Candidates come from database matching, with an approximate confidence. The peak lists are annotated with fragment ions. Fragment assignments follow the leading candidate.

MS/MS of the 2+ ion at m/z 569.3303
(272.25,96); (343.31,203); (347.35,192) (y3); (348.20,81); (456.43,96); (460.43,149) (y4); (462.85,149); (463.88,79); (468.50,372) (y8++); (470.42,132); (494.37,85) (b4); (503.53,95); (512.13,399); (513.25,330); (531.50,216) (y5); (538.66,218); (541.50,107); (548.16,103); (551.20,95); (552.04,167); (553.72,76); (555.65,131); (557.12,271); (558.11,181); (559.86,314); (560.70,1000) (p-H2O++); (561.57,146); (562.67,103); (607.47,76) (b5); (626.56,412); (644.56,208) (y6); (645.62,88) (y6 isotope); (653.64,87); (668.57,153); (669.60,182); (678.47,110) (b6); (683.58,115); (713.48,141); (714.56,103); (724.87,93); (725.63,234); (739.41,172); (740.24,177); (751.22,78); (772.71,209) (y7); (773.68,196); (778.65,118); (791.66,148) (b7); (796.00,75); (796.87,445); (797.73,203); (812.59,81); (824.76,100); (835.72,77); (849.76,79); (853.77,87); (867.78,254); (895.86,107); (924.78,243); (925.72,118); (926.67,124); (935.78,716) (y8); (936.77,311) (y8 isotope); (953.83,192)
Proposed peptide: TTYQIALSIK (0.99)
Elemental formula: C52H88N12O16
Monoisotopic mass: 1136.6441 Da
Mass error: +1.7 ppm
Explained intensity: 33%
Bonds covered: 6 of 9
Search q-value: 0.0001
Measured neutral mass: 1136.646 Da
Order not shown by the fragments: S8-K10

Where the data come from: organism=Selaginella moellendorffii. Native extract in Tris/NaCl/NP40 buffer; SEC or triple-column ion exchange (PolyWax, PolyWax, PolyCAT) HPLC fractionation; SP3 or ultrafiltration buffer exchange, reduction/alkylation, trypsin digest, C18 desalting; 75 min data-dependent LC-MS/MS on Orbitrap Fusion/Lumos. Conditions of this sample: run type: fraction series; material: green tissue; extract: native protein extract, size exclusion chromatography; fraction: SEC fraction 20. The proteins underwent trypsin digestion. MS used: Orbitrap Fusion Lumos. Expect fragment mass errors of up to 0.5 m/z.